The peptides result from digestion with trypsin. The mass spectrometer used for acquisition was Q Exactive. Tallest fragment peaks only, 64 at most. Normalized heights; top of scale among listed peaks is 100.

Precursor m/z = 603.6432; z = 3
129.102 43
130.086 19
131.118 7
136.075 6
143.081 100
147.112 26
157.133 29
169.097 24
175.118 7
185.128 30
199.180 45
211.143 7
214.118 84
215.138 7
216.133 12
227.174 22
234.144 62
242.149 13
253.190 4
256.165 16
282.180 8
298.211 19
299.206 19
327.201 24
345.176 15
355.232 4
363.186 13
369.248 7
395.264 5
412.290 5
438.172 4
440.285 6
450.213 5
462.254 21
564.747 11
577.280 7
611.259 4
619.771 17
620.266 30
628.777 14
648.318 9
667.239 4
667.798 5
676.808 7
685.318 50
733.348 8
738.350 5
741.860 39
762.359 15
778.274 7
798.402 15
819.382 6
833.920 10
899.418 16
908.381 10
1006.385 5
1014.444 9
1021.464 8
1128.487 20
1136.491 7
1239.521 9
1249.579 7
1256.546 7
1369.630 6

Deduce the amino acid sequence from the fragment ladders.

The precursor is at m/z 603.6432, its charge is 3+, and its neutral mass is 1807.908 Da.

y ions read from the C-terminal end; the starting point is water plus a proton (19.018):
y1 147.112: +128.094 = K
y2 234.144: +87.032 = S
y3 363.186: +129.042 = E
y4 462.254: +99.068 = V
y5 577.280: +115.026 = D
y6 648.318: +71.038 = A
y7 762.359: +114.041 = N
y8 899.418: +137.059 = H
y9 1014.444: +115.026 = D
y10 1128.487: +114.043 = N
y11 1256.546: +128.059 = Q
y12 1369.630: +113.084 = L/I
From the final y ion to the full peptide (MH+): 439.29 = an unassigned stretch

b series | from N-terminus | start H+ (1.007):
b2 143.081: +142.074 = a mass that would fit A + A
b3 214.118: +71.037 = A
b4 327.201: +113.083 = L/I
b5 440.285: +113.084 = L/I

These singly charged ions give only part of the sequence: [gap 142.074]ALLLQNDHNADVESK. Mass does not tell L from I, so L stands for either.

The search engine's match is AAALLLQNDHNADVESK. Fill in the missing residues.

142.074 = AA (calculated 142.074)
Calculated mass 1807.906 Da; observed 1807.908 Da.

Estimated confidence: high
Peak identities:
m/z 147.11: y1
m/z 234.14: y2
m/z 363.19: y3
m/z 462.25: y4
m/z 577.28: y5
m/z 648.32: y6
m/z 762.36: y7
m/z 899.42: y8
m/z 450.21: y8++
m/z 1014.44: y9
m/z 1128.49: y10
m/z 564.75: y10++
m/z 1256.55: y11
m/z 628.78: y11++
m/z 1369.63: y12
m/z 685.32: y12++
m/z 741.86: y13++
m/z 798.40: y14++
m/z 833.92: y15++
m/z 143.08: b2
m/z 214.12: b3
m/z 327.20: b4
m/z 440.29: b5
m/z 129.10: y1-H2O
m/z 130.09: y1-NH3
m/z 216.13: y2-H2O
m/z 345.18: y3-H2O
m/z 1239.52: y11-NH3
m/z 619.77: y11-H2O++
m/z 620.27: y11-NH3++
m/z 676.81: y12-NH3++
m/z 733.35: y13-NH3++
m/z 299.21: a4
m/z 412.29: a5
m/z 157.13: int. AL-CO
m/z 185.13: int. AL
m/z 199.18: int. LL-CO
m/z 227.17: int. LL
m/z 242.15: int. LQ
m/z 256.17: int. AAL
m/z 298.21: int. ALL
m/z 355.23: int. LLQ
m/z 369.25: int. AALL
m/z 438.17: int. DHNA